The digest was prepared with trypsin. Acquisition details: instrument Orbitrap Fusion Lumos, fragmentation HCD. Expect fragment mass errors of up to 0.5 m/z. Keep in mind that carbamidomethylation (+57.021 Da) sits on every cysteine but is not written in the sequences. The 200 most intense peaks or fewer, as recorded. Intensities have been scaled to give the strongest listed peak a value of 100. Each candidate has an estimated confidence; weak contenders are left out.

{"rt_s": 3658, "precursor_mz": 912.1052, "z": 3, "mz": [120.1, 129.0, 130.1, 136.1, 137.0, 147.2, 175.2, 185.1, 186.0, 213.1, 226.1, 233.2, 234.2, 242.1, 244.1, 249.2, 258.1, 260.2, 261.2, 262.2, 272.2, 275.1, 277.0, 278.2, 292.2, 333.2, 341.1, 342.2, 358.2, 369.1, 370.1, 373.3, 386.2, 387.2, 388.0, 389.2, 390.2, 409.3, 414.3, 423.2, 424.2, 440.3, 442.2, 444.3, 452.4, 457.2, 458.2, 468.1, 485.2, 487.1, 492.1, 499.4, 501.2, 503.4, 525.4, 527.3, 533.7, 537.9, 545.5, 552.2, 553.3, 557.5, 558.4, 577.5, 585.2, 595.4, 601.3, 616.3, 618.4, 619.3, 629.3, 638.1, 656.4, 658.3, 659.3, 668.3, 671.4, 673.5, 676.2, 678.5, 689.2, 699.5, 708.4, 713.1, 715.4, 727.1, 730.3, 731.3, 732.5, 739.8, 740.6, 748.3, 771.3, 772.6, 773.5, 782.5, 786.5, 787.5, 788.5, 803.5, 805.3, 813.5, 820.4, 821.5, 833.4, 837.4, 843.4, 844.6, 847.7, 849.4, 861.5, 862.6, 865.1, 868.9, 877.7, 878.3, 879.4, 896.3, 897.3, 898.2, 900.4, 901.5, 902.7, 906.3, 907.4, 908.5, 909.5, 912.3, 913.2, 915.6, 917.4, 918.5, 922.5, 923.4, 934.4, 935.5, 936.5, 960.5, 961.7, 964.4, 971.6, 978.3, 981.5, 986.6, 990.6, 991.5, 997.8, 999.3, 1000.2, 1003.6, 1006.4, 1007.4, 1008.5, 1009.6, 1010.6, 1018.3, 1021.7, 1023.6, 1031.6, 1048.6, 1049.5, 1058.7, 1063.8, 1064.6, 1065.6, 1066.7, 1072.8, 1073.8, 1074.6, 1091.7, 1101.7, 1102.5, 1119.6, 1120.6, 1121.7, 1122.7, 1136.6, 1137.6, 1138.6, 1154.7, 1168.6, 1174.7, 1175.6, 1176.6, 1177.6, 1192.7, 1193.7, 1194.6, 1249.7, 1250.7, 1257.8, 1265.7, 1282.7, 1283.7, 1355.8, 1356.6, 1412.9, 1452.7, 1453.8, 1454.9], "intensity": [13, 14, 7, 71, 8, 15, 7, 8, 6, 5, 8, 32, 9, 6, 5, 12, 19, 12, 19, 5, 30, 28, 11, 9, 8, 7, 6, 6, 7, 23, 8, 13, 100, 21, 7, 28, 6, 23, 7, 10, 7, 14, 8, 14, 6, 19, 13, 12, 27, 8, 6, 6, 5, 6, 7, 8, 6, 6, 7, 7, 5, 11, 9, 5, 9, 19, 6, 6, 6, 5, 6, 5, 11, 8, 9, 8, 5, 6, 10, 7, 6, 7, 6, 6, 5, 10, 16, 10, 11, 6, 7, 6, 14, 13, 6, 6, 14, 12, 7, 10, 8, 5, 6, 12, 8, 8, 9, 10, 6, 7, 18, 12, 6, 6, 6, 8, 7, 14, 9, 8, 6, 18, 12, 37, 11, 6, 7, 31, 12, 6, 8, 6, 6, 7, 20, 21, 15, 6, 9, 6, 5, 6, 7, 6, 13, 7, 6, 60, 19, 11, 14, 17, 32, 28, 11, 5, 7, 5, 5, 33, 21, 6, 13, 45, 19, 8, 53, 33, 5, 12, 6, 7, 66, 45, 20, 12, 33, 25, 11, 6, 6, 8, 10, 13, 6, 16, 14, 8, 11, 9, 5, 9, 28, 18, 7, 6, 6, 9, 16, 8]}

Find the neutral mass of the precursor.
Using (m/z − 1.00728) × 3, the mass is 2733.294 Da.

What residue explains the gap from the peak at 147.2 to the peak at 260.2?
A residue mass of 113.1, that of leucine or isoleucine (L/I), matches the observed gap of 113.0.

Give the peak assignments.
147.2  y1
260.2  y2
373.3  y3
444.3  y4
557.5  y5
786.5  y7
901.5  y8
1064.6  y9
1192.7  y10
1355.8  y11
678.5  y11++
1452.7  y12
727.1  y12++
527.3  b4
656.4  b5
386.2  b6++
934.4  b7
468.1  b7++
1048.6  b8
1119.6  b9
1282.7  b10
249.2  a2
906.3  prec-H2O+++
136.1  Y immonium
902.7  y8 iso1
1049.5  b8 iso1
1065.6  y9 iso1
1120.6  b9 iso1
1193.7  y10 iso1
1283.7  b10 iso1
1356.6  y11 iso1

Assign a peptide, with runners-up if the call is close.
IYIHEDYNAYPYQYDNDIALIK (99%)

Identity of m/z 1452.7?
The identity of the m/z 1452.7 peak is y12: the last 12 residues (PYQYDNDIALIK), charge 1+.

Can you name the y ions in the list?
y1, y2, y3, y4, y5, y7, y8, y9, y10, y11 and y12.